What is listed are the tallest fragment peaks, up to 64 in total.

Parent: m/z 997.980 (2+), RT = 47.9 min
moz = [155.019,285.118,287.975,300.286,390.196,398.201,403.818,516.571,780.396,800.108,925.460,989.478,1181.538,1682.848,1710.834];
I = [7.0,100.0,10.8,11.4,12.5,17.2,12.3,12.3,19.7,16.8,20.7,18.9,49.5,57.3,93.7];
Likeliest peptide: EFLLYRDEDIMATLHE
Assignment confidence: 90%
Runners-up: n/a
Chemical formula: C89H135N21O29S
Calculated monoisotopic mass: 1993.9455 Da
Share of listed intensity explained: 59%
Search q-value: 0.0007
Order not shown by the fragments: E1-L3, L4-D9, I10-T13, H15-E16
Peaks accounted for: y2+ 285.12, b14+ 1710.83, b9+ 1181.54, y3+ 398.20, b3+ 390.20

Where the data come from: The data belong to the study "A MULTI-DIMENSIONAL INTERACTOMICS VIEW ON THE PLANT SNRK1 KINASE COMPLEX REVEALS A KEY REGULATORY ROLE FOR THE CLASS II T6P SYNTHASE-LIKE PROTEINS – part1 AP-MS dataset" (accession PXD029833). Species: Arabidopsis thaliana. The peptides come from proteins digested with trypsin.